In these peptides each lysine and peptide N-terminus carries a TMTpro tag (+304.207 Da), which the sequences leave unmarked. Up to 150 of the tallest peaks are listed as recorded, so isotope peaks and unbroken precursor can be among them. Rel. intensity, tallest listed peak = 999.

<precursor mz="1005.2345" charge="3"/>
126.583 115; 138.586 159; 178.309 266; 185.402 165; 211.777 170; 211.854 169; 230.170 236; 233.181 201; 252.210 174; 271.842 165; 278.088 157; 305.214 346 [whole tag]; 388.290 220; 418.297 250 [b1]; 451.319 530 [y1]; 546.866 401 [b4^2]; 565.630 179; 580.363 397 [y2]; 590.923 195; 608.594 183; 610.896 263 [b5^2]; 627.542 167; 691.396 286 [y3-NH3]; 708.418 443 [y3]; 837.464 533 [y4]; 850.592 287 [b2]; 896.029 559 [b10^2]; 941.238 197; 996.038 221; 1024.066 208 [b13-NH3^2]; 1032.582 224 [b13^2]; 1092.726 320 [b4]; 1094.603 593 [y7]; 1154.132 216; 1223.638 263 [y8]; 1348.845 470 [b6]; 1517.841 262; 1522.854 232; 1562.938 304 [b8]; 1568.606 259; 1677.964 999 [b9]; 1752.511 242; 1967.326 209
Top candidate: IKLEQQVDDLEGSLEQEK - very strong, 99%
Calculated monoisotopic mass: 3012.6801 Da
Precursor error: +0.5 ppm
Intensity explained: 62%
Bonds covered: 14 of 17
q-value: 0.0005
Precursor neutral mass: 3012.682 Da

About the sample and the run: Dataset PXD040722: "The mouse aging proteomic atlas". Species sampled: Mus musculus. Conditions of this sample: strain: C57BL/6J; genotype: wild type; mixed in run: ages 6, 15, 24 and 30 months. Peptides were generated by digestion with trypsin. Instrument | Orbitrap Fusion Lumos.